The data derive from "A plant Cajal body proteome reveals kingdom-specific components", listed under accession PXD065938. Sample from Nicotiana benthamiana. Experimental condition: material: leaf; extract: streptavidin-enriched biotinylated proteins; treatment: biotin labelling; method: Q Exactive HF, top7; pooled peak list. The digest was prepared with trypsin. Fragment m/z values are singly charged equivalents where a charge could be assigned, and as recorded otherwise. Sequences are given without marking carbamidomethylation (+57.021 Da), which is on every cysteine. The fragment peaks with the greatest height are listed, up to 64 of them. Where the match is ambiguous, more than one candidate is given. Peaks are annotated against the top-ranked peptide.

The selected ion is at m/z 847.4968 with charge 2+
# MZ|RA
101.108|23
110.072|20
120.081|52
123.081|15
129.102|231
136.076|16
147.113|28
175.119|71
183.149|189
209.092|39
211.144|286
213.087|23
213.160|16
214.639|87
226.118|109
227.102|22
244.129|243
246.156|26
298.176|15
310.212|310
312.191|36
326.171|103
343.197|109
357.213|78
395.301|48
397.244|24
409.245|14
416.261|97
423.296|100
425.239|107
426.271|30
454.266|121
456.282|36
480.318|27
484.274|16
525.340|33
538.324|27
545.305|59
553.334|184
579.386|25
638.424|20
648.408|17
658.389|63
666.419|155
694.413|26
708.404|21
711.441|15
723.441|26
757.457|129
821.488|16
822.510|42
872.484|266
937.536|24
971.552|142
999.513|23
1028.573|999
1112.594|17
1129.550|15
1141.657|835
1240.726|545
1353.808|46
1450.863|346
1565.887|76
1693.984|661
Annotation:
y1	175.12
y2	246.16
y4	416.26
y5	545.31
y6	658.39
y7	757.46
y8	872.48
y9	971.55
y10	1028.57
y11	1141.66
y12	1240.73
y13	1353.81
y14	1450.86
y15	1565.89
b2	244.13
b4	454.27
b5	553.33
b6	666.42
b7	723.44
b8	822.51
b9	937.54
b2-H2O	226.12
b2-NH3	227.10
b6-H2O	648.41
a1	101.11
a4	426.27
a5	525.34
a6	638.42
p	1693.98
int(PI-CO)	183.15
int(PI)	211.14
int(DP)	213.09
int(IV)	213.16
int(PIV)	310.21
int(DPI)	326.17
int(PIVL)	423.30
int(DPIV)	425.24
int(PIVLG)	480.32
int(PIVLGV)	579.39
Putative peptide: KDPIVLGVDVLEGIAR - high
Modifications: none
Molecular formula: C76H132N20O23
Calculated monoisotopic mass: 1692.9774 Da
Mass error: +1.0 ppm
Matched intensity: 87%
Measured neutral mass: 1692.979 Da